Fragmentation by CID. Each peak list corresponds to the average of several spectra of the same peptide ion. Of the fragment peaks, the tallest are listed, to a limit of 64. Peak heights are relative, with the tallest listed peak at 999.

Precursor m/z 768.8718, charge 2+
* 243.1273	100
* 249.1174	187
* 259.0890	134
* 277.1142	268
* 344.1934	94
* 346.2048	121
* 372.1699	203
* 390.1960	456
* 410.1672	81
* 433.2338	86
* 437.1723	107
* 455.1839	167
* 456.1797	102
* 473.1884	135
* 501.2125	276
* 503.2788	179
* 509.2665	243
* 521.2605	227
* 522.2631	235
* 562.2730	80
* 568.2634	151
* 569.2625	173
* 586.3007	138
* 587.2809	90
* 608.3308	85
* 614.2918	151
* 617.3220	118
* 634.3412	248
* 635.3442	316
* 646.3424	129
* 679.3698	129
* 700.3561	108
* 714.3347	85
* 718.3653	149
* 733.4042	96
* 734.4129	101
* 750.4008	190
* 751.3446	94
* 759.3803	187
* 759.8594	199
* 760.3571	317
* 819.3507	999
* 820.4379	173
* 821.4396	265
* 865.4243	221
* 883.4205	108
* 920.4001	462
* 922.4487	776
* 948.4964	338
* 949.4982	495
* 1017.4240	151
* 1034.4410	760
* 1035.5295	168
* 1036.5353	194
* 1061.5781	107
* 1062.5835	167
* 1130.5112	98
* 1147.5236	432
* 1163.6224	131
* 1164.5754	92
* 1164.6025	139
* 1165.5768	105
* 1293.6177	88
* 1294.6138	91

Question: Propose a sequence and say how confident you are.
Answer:
1) EFIINTPC(cam)ESAQK (0.99)

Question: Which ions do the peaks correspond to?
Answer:
ion	m/z
y3 +AQK	346.2048
y4 +S	433.2338
y5 +E	562.2730
y7 +PC(cam)	819.3507
y8 +T	920.4001
y9 +N	1034.4410
y10 +I	1147.5236
b2 +EF	277.1142
b3 +I	390.1960
b4 +I	503.2788
b5 +N	617.3220
b6 +T	718.3653
y9-NH3	1017.4240
b6-H2O	700.3561
a2	249.1174
p-H2O 2+	759.8594
p-H2O 2+ isotope	760.3571

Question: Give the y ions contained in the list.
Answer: y3, y4, y5, y7, y8, y9 and y10.

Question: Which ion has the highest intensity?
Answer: What appears at m/z 819.3507 is y7, namely the last 7 residues (PCESAQK), charge 1+.

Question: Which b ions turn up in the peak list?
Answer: b2, b3, b4, b5 and b6.

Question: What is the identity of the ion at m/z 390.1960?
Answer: m/z 390.1960 is b3: the first 3 residues (EFI), charge 1+.